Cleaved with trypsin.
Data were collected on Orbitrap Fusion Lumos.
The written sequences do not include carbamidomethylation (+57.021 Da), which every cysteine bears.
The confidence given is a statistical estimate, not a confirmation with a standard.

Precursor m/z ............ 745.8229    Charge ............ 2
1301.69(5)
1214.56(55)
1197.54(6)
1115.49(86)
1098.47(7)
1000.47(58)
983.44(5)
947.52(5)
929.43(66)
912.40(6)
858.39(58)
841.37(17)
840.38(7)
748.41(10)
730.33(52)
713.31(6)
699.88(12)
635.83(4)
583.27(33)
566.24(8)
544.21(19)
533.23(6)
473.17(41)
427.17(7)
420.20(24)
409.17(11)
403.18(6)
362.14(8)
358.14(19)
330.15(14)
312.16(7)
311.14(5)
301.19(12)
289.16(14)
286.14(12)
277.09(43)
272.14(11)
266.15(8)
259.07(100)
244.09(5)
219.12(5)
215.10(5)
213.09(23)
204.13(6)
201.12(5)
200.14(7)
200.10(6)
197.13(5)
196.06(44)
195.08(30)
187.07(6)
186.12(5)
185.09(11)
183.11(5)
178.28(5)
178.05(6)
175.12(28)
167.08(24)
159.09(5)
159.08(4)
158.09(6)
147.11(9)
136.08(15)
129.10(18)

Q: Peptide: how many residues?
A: 12 residues in total.

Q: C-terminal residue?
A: Arginine, symbol R.

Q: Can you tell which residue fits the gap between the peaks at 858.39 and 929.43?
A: Spacing 71.04 -> alanine (A), residue mass 71.04.

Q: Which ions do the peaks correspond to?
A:
Y immonium: 136.08
y1-NH3: 158.09
internal DA-CO: 159.08
y1: 175.12
internal DA: 187.07
internal AQ: 200.10
b2-CH4SO: 213.09
internal VD: 215.10
b2-H2O: 259.07
y2-NH3: 272.14
b2: 277.09
internal VDA: 286.14
y2: 289.16
internal FY: 311.14
b3-CH4SO: 312.16
b3-H2O: 358.14
internal M[Oxidation]VD: 362.14
y3-NH3: 403.18
y3: 420.20
b4-H2O: 473.17
b5-H2O: 544.21
y4-NH3: 566.24
y4: 583.27
y5-NH3: 713.31
y5: 730.33
y6-NH3: 841.37
y6: 858.39
y7-NH3: 912.40
y7: 929.43
y8-NH3: 983.44
y8: 1000.47
y9-NH3: 1098.47
y9: 1115.49
y10-NH3: 1197.54
y10: 1214.56

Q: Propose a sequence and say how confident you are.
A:
1) EM[Oxidation]VDAAQFYMNR: almost certain

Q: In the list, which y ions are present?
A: y1, y2, y3, y4, y5, y6, y7, y8, y9 and y10.

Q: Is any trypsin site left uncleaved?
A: No missed sites.

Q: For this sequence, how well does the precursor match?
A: Theoretical m/z 745.8238; mass error -1.2 ppm.

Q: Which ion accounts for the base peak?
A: m/z 259.07 represents b2-H2O, namely the first 2 residues (EM), charge 1+ after loss of water.